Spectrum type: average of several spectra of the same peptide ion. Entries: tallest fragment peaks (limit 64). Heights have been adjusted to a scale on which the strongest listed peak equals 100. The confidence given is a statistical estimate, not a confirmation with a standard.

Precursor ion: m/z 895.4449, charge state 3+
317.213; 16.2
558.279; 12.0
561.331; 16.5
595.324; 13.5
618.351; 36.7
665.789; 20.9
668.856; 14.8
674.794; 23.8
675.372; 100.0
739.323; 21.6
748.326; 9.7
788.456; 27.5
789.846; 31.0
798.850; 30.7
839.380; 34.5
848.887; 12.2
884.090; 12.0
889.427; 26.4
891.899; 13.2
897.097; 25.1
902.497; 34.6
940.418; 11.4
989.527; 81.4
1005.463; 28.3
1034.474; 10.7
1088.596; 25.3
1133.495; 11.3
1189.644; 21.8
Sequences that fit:
1. DNSLKPADYEGGTFTVSNLGGPFGIK: probable
PTMs: none
Calculated mass: 2683.3130 Da
Matched intensity: 90%
Residues whose order the peaks leave open: D1-K5, P6-E10, G11-T13, P22-F23, G24-K26
Peaks accounted for: {"y(3)": 317.21, "y(5)": 561.33, "y(6)": 618.35, "y(7)": 675.37, "y(8)": 788.46, "y(9)": 902.50, "y(10)": 989.53, "y(11)": 1088.60, "y(12)": 1189.64, "y(12)++": 595.32, "y(13)++": 668.86, "b(5)": 558.28, "b(10)": 1133.50, "b(13)++": 674.79, "b(14)++": 748.33, "b(15)++": 798.85, "b(17)++": 891.90, "b(19)++": 1005.46, "b(13)-H2O++": 665.79, "b(14)-H2O++": 739.32, "b(15)-H2O++": 789.85, "b(16)-H2O++": 839.38, "precursor-H2O+++": 889.43}

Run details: The biological source of the sample is Zea mays. These are CID spectra.